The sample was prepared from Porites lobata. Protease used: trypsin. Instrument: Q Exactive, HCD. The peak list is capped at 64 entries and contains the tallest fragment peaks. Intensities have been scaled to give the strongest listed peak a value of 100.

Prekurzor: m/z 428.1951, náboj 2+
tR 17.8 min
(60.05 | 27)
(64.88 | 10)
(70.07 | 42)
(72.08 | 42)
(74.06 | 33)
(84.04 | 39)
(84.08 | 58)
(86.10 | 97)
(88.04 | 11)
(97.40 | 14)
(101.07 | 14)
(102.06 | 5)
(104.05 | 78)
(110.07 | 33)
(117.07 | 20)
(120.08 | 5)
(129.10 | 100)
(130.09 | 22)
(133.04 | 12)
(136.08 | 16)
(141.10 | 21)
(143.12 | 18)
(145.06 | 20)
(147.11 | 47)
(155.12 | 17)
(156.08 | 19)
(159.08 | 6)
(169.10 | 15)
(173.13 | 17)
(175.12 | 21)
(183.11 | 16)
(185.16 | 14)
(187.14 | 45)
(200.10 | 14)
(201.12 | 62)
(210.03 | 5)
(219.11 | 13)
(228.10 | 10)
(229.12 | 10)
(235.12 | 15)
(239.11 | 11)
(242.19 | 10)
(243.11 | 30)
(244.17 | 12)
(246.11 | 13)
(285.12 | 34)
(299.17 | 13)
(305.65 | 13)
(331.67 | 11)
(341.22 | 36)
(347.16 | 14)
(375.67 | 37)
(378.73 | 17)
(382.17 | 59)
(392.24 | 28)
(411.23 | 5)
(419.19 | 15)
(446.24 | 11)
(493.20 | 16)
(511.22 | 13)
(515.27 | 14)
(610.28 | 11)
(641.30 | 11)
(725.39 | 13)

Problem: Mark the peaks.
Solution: 285.12 = y2, 382.17 = y3, 511.22 = y4, 610.28 = y5, 305.65 = y5++, 145.06 = b2, 246.11 = b3, 493.20 = y4-H2O, 347.16 = y6-H2O++, 375.67 = y7-H2O++, 228.10 = b3-H2O, 60.05 = a1, 117.07 = a2, 419.19 = parent-H2O++, 70.07 = immonium P, 72.08 = immonium V, 74.06 = immonium T, 84.04 = immonium E-H2O, 102.06 = immonium E, 110.07 = immonium H

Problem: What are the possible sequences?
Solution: SGTVEPHE, probability 0.98

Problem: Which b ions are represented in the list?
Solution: b2 and b3.

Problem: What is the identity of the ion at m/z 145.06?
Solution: The ion at m/z 145.06 is b2, corresponding to the first 2 residues (SG), charge 1+.

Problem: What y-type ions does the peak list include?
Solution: y2, y3, y4 and y5.

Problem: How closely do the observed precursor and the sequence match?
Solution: Against the calculated m/z of 428.1958, the error is -1.6 ppm.